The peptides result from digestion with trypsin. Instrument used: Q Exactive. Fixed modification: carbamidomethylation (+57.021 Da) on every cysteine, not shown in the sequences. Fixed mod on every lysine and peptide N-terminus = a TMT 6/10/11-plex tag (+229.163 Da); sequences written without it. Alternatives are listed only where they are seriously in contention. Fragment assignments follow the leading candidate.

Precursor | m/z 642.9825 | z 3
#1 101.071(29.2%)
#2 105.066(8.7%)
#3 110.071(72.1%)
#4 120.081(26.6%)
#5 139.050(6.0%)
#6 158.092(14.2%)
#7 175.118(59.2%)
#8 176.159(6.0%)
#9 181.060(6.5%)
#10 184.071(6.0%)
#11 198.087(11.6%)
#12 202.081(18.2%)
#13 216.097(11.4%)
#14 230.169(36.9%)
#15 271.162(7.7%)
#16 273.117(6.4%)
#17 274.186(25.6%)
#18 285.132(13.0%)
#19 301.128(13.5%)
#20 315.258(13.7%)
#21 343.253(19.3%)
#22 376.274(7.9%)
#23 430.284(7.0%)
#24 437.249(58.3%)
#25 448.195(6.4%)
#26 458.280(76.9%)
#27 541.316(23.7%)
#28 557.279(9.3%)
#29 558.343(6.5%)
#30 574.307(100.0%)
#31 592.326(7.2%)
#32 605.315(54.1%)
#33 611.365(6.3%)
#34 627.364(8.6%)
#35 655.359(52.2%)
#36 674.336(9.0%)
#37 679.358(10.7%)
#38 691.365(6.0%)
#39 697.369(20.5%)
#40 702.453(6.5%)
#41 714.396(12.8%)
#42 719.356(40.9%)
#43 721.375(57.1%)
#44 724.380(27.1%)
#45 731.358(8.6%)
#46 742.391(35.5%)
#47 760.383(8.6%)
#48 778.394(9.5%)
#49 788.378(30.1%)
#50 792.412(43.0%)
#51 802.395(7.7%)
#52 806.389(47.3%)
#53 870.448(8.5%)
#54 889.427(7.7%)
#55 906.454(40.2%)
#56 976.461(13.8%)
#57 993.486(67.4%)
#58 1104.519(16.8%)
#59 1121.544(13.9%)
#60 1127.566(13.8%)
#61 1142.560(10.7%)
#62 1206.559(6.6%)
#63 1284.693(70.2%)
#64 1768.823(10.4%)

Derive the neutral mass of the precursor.
1925.926 Da; that is (m/z − 1.00728) times 3.

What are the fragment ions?
101.071 [Imm-Q], 110.071 [Imm-H], 120.081 [Imm-F], 158.092 [y1-NH3], 175.118 [y1], 184.071 [internal-NS-H2O], 198.087 [internal-SQ-H2O], 202.081 [internal-NS], 216.097 [internal-SQ], 230.169 [tag ion], 273.117 [internal-SNA], 274.186 [y2], 285.132 [internal-FH], 301.128 [internal-HY], 315.258 [a1], 343.253 [b1], 430.284 [a2], 437.249 [y3], 448.195 [internal-FHY], 458.280 [b2], 541.316 [b3-CH4SO], 557.279 [y4-NH3], 574.307 [y4], 605.315 [b3], 655.359 [b4-CH4SO], 691.365 [a4], 719.356 [b4], 721.375 [y5], 742.391 [b5-CH4SO], 778.394 [a5], 788.378 [b5-H2O], 792.412 [y6], 806.389 [b5], 870.448 [b6-CH4SO], 889.427 [y7-NH3], 906.454 [y7], 976.461 [y8-NH3], 993.486 [y8], 1104.519 [y9-NH3], 1121.544 [y9], 1142.560 [b9-CH4SO], 1206.559 [b9]

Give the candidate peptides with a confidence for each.
- IDM(ox)NSQSNAFHYVR 0.99

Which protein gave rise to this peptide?
Thrombospondin (M4LY86), residues 411 to 424.

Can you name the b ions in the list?
b1, b2, b3, b4, b5 and b9.

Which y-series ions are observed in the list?
y1, y2, y3, y4, y5, y6, y7, y8 and y9.

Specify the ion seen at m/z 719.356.
m/z 719.356 is due to b4, that is, the first 4 residues (IDMN), charge 1+.